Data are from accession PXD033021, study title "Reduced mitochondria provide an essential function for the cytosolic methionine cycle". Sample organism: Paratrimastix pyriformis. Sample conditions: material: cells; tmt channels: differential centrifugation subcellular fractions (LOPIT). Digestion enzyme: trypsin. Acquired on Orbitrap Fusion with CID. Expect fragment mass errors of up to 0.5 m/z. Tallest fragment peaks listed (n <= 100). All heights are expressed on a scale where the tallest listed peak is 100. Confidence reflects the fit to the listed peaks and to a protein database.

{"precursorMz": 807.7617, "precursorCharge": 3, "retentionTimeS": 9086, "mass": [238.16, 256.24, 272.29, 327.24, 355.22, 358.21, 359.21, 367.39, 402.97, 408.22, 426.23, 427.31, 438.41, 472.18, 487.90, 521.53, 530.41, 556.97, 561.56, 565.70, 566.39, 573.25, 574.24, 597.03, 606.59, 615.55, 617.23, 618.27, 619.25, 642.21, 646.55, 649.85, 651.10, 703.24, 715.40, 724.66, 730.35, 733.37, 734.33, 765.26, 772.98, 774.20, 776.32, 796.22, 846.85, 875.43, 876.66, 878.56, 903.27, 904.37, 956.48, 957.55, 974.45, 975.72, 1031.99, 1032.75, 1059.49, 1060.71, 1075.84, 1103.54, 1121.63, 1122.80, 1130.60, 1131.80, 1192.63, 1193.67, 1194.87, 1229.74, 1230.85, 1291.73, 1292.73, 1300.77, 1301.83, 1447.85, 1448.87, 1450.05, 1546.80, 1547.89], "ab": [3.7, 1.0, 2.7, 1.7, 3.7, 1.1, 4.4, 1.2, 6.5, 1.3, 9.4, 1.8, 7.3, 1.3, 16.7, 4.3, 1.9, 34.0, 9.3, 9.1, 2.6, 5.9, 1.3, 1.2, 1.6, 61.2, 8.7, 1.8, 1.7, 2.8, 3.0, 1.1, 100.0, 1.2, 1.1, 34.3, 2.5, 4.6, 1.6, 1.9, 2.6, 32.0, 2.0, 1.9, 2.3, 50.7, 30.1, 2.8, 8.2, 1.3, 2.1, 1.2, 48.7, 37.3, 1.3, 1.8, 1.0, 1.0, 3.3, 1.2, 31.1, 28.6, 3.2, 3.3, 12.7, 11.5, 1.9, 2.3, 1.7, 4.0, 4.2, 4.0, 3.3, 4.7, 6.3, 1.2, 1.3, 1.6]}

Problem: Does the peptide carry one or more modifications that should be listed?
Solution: Modified: yes (a TMT 6/10/11-plex tag on the N-terminus).

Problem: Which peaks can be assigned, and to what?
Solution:
m/z 272.29: y2 +PR
m/z 617.23: y5 +EES
m/z 730.35: y6 +I
m/z 974.45: y8 +PF
m/z 487.90: y8++
m/z 1121.63: y9 +F
m/z 561.56: y9++
m/z 1192.63: y10 +A
m/z 1291.73: y11 +V
m/z 646.55: y11++
m/z 1546.80: y14 +PSA
m/z 774.20: y14++
m/z 975.72: y18++
m/z 733.37: b4
m/z 875.43: b6 +AA
m/z 1130.60: b9 +PSA
m/z 565.70: b9++
m/z 1229.74: b10 +V
m/z 615.55: b10++
m/z 1300.77: b11 +A
m/z 651.10: b11++
m/z 1447.85: b12 +F
m/z 724.66: b12++
m/z 772.98: b13++ +P
m/z 903.27: b15++ +FI
m/z 956.48: y8-H2O
m/z 618.27: y5 isotope
m/z 734.33: b4 isotope
m/z 957.55: y8-H2O isotope
m/z 1193.67: y10 isotope
m/z 1230.85: b10 isotope
m/z 1301.83: b11 isotope

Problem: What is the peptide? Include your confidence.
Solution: [+229.1629]-EIFNAAPSAVAFPFIEESPR
Assignment confidence: 99%
Runners-up: none

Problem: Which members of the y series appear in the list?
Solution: y2, y5, y6, y8, y9, y10, y11, y14 and y18.